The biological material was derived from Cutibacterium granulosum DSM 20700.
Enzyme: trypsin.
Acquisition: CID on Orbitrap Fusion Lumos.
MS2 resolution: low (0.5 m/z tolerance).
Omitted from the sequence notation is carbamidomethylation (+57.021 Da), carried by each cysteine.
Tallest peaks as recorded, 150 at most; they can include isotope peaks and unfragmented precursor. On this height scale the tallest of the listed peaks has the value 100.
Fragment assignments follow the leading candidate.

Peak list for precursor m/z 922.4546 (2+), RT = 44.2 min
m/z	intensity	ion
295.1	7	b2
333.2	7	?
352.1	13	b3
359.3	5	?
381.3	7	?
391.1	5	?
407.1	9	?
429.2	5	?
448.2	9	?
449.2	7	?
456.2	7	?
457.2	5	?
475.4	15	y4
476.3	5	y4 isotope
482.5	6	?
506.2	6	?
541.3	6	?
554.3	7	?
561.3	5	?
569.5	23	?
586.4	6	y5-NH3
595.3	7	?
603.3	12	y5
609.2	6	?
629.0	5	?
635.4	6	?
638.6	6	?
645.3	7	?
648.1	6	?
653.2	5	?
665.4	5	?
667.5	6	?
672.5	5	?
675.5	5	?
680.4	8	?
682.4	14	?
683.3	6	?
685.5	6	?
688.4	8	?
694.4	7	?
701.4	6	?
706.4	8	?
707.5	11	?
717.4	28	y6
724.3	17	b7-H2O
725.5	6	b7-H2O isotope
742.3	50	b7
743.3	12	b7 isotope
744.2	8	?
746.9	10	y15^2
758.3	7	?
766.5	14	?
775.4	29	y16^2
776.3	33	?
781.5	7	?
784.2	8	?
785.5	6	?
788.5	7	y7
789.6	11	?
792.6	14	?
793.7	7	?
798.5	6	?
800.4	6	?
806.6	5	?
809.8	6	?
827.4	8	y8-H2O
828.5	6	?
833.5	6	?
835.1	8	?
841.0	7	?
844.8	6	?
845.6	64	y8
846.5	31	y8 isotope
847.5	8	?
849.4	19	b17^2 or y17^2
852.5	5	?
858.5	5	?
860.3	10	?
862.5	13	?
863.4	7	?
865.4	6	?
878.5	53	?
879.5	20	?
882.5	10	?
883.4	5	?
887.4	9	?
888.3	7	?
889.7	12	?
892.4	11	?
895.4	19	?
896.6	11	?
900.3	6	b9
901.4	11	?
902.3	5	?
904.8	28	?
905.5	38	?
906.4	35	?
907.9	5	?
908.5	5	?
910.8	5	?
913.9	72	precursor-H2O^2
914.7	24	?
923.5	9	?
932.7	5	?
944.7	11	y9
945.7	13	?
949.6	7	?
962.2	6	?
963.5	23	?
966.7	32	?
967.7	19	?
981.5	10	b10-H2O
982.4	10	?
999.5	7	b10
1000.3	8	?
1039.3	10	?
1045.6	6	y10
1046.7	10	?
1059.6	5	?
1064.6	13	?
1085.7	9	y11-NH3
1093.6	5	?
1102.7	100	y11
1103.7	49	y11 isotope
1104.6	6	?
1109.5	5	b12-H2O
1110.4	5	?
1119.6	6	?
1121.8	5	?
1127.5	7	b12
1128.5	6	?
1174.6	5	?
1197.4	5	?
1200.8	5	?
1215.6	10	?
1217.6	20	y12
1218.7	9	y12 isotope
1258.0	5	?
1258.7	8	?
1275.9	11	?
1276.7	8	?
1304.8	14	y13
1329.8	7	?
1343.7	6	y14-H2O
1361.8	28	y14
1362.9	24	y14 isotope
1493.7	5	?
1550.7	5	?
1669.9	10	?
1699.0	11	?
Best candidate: FFGMGSDGTVGANKNTIK - almost certain
Modifications: none
Calculated monoisotopic mass: 1842.8934 Da
Precursor error: +0.7 ppm
Matched intensity: 40%
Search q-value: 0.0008
Measured neutral mass: 1842.895 Da
Peptide ends: one end was not made by the enzyme
Stretches of unproven order: N15-K18